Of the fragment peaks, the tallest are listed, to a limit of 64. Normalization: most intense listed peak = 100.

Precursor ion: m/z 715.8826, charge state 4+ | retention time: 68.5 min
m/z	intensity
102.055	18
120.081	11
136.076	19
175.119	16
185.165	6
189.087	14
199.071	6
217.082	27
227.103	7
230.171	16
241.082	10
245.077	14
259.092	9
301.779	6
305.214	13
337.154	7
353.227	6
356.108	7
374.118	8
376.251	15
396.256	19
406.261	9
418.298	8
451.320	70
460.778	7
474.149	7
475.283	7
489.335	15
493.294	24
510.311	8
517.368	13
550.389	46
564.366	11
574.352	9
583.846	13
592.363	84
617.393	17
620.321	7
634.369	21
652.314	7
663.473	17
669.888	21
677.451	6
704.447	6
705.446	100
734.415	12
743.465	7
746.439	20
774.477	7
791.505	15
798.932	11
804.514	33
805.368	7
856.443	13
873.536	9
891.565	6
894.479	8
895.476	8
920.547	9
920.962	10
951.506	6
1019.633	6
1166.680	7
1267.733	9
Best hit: [TMTpro]-TSVLVSEEDEEATFVEPSK[TMTpro]R (firm, 99%)
Modified residues: a TMTpro tag on the N-terminus and a TMTpro tag on K19
Error: +0.5 ppm
Bond coverage: 16 of 19
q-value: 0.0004
Interpreted peaks:
E immonium: 102.055
F immonium: 120.081
y1: 175.119
internal SE-CO: 189.087
internal SE-H2O: 199.071
internal SE: 217.082
internal EP: 227.103
internal EE-H2O: 241.082
internal ED: 245.077
internal EE: 259.092
cleaved tag: 305.214
internal EED-H2O: 356.108
internal EED: 374.118
y4^2: 396.256
b1: 406.261
y5^2: 460.778
b2-H2O: 475.283
b2: 493.294
y6^2: 510.311
a3: 564.366
b3-H2O: 574.352
y7^2: 583.846
b3: 592.363
internal PSK[TMTpro]: 617.393
y8^2: 634.369
y9^2: 669.888
a4: 677.451
b4: 705.446
y10^2: 734.415
internal EPSK[TMTpro]: 746.439
y4-NH3: 774.477
y4: 791.505
y11^2: 798.932
b5: 804.514
y12^2: 856.443
b6-H2O: 873.536
y5: 920.547
y13^2: 920.962
y7: 1166.680
y8: 1267.733

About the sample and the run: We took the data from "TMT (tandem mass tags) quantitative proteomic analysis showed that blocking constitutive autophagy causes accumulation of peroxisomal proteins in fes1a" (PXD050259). The sample derives from Arabidopsis thaliana. Recorded for this sample: material: seedlings; medium: MS solid medium. The enzyme used for digestion was trypsin. Which instrument and fragmentation? Q Exactive HF and HCD.